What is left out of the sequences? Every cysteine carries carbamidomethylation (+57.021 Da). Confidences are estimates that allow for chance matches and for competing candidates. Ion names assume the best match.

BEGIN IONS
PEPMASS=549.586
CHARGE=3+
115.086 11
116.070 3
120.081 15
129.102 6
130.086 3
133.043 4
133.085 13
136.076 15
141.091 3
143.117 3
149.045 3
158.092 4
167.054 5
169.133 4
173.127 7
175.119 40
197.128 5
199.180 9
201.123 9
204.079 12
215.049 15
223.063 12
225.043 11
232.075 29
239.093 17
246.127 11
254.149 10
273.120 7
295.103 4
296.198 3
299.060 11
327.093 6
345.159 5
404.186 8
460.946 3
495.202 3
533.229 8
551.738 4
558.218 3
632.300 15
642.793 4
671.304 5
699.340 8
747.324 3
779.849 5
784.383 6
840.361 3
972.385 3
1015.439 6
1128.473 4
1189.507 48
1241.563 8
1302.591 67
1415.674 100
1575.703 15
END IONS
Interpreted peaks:
175.12 y1
404.19 y3
533.23 y4
632.30 y5
495.20 y8++
551.74 y9++
1189.51 y10
1302.59 y11
1415.67 y12
1575.70 y13
232.08 b2
345.16 b3
158.09 y1-NH3
273.12 y2-NH3
642.79 y11-H2O++
699.34 y12-H2O++
779.85 y13-NH3++
204.08 a2
173.13 int IS-CO
201.12 int IS
133.04 C(cam) immonium
136.08 Y immonium
First choice: ACLISLGYDVENDR + a sodium ion in place of a proton (+21.982 Da) (site open)
How sure: 90%
Measured neutral mass: 1645.736 Da

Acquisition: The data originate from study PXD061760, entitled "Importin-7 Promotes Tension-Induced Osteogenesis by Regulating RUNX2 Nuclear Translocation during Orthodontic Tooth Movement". The sample comes from Rattus norvegicus. Experimental condition: material: bone marrow mesenchymal stem cells (lysate); pull-down: IgG control; extract: immunoprecipitate. Digestion: trypsin. MS used: Q Exactive. Fragments with a clear isotope pattern were recalculated as singly charged ions.